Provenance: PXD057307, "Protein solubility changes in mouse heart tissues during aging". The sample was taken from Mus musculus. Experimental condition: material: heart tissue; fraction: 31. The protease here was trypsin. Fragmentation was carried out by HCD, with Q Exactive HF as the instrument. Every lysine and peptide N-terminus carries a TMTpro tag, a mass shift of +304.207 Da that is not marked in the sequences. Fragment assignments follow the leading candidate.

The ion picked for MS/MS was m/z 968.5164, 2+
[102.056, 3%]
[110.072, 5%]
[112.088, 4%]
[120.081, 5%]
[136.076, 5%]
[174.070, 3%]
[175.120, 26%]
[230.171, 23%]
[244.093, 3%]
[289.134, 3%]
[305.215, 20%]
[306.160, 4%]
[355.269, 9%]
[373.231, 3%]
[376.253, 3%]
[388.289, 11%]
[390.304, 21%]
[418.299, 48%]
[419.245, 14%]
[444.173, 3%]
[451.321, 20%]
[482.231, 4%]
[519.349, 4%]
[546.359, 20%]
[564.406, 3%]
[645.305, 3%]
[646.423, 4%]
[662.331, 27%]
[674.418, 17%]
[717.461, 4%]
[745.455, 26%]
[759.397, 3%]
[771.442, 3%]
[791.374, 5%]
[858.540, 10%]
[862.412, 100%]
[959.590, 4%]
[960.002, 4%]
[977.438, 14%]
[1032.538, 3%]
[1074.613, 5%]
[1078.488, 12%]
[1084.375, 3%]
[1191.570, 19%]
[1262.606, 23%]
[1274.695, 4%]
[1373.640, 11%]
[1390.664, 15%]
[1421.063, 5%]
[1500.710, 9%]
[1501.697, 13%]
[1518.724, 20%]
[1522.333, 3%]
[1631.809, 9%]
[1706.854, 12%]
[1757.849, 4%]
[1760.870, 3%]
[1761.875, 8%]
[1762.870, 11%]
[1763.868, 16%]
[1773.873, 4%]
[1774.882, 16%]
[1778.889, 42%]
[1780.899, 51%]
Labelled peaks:
102.06: immonium E
112.09: immonium R-17
175.12: y1
244.09: internal EN
289.13: y2-17
305.22: cleaved tag
306.16: y2
390.30: a1
418.30: b1
419.25: y3
444.17: internal AENE
546.36: b2
645.31: y5-17
646.42: a3
662.33: y5
674.42: b3
717.46: a4
745.46: b4
791.37: y6
858.54: b5
862.41: y7
959.59: b6
960.00: parent-17^2
977.44: y8
1074.61: b7
1078.49: y9
1191.57: y10
1262.61: y11
1274.70: b9
1373.64: y12-17
1390.66: y12
1500.71: y13-18
1501.70: y13-17
1518.72: y13
ID: LQQALTDAENEIMR (confident)
Calculated mass: 1935.0056 Da | Share of listed intensity explained: 64% | Bond coverage: 12 of 13 | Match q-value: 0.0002 | Protein match: Thyroid hormone receptor interactor 11 (Trip11, B2RY51) | Organism: Mus musculus | Order not shown by the fragments: N10-E11